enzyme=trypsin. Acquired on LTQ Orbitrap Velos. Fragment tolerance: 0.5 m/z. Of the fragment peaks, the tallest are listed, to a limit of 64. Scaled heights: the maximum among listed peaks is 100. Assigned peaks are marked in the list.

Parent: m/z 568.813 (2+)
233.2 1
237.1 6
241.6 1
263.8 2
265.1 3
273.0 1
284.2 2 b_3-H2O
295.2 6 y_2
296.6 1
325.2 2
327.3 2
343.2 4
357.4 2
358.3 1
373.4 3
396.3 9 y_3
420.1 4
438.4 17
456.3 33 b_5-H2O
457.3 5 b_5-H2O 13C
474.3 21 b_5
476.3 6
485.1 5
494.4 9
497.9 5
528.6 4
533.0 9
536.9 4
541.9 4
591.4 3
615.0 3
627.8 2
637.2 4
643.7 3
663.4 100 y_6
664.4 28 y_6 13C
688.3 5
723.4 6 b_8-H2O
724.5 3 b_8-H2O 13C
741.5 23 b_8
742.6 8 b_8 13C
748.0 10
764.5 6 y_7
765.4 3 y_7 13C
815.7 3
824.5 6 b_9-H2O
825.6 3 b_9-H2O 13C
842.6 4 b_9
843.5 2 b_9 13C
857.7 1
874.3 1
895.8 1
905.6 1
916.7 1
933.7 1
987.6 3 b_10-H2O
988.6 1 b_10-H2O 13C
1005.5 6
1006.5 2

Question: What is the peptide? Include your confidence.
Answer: ISTATPGITYL 0.99